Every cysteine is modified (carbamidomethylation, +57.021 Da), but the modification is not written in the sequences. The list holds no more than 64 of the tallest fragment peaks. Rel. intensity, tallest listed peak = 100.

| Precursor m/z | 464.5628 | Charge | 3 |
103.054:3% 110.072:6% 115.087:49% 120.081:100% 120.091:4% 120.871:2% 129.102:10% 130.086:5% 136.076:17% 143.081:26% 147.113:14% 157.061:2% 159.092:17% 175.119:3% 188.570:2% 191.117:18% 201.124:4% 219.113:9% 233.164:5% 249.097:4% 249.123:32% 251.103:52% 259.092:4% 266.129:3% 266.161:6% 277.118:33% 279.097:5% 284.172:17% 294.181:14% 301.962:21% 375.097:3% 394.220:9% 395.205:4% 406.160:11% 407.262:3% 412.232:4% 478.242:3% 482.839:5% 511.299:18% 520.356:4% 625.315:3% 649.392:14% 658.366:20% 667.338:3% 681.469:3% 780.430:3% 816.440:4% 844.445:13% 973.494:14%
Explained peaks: immonium F 120.081; a(2) 115.087; internal FE 277.118; internal FE-CO 249.123; b(2) 143.081; y(5) 658.366; y(4) 511.299; internal AF-CO 191.117; immonium W 159.092; y(2) 284.172; y(1) 147.113; y(7) 973.494; y(6) 844.445; internal FEE 406.160; y(1)-H2O 129.102; y(3)-H2O 394.220; internal AF 219.113; immonium H 110.072; y(2)-H2O 266.161; y(1)-NH3 130.086; y(3) 412.232; internal EE 259.092; y(3)-NH3 395.205; y(7)-H2O^2 478.242
Peptide: AAFEEWFVQHK [secure]
Modified residues: none

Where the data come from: Source organism: Arabidopsis thaliana. Sample conditions: strain: Columbia-0; genotype: wild type. Digestion enzyme: trypsin. The instrument in this experiment was Q Exactive HF; ions were fragmented by HCD.